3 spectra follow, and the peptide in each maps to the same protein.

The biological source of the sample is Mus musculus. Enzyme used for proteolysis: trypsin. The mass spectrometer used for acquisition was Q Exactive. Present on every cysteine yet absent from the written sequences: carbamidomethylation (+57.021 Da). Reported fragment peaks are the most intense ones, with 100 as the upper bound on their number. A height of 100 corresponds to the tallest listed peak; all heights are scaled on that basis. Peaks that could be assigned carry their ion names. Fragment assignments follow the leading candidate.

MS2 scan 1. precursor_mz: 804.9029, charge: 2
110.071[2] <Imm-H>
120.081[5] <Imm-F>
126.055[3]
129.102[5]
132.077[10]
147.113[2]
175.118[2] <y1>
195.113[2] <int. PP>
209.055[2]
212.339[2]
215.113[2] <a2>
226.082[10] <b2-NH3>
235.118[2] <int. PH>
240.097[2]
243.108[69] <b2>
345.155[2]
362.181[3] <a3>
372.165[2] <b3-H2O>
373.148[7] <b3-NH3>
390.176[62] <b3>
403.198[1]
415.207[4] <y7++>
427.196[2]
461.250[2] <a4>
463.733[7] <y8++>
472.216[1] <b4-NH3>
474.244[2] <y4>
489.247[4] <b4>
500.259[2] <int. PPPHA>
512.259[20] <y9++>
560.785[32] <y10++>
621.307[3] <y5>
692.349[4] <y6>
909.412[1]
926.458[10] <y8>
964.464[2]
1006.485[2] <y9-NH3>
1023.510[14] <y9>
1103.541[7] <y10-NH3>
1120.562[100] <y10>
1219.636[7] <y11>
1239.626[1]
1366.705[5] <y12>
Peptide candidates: {"NQFVPPPHAFGNQR": "99%"}

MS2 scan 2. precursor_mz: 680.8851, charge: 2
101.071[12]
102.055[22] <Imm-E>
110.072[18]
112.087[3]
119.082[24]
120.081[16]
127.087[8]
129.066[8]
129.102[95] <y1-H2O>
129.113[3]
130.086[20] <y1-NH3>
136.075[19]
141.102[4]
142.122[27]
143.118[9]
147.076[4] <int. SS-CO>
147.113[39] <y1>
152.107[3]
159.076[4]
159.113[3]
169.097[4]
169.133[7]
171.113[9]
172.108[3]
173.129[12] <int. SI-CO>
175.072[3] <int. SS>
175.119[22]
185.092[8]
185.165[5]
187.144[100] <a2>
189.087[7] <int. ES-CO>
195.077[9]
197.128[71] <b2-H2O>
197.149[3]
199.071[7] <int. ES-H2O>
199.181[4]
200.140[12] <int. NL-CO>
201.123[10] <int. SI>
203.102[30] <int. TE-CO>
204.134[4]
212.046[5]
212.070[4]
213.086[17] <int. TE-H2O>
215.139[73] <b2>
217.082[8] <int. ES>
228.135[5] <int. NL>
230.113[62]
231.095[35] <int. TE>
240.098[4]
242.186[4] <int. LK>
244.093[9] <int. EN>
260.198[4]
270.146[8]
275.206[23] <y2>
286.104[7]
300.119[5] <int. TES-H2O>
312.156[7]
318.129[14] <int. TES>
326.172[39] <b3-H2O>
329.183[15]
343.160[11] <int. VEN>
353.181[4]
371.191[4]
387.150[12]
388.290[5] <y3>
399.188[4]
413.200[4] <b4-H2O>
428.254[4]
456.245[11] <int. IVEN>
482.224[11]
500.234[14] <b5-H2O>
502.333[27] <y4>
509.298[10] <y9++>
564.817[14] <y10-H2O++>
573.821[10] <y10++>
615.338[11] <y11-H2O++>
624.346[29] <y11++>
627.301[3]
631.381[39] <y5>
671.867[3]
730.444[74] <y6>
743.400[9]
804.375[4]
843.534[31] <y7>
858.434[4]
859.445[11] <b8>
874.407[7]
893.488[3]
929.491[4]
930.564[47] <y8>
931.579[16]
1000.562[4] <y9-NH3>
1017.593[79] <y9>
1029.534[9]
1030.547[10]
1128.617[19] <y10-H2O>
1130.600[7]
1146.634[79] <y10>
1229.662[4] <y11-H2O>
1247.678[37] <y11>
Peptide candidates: {"ITESSIVENLKK": "99%"}

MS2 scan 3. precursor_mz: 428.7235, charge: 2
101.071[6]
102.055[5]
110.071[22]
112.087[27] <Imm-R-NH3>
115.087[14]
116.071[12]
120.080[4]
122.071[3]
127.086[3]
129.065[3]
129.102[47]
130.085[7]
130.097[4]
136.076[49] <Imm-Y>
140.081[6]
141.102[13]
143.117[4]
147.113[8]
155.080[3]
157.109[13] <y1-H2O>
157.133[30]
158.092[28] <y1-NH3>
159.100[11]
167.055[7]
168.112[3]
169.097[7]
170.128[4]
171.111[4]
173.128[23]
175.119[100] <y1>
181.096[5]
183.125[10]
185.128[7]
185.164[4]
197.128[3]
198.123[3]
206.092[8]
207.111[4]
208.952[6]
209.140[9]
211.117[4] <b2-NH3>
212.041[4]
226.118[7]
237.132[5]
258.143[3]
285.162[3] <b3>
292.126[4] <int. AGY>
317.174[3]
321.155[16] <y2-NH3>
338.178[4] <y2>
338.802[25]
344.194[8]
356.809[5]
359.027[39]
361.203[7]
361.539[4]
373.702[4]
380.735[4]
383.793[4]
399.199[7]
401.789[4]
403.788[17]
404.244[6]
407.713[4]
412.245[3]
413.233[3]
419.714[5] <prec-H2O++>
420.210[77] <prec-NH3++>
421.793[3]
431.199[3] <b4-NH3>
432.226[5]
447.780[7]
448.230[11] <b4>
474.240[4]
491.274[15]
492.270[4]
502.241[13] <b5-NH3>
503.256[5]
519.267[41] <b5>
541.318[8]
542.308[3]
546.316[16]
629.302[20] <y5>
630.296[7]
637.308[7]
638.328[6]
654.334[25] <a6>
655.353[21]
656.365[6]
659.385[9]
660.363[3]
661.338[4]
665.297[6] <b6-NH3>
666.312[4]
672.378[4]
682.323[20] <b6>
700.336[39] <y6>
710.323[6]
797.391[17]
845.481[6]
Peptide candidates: {"RAGYAYR": "99%"}

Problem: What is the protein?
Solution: Unconventional myosin-Ie (Myo1e, E9Q634).

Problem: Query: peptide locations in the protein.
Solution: ITESSIVENLKK (30-41), RAGYAYR (620-626), NQFVPPPHAFGNQR (968-981).

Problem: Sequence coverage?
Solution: The coverage comes to 33 of 1107 residues, or 3%.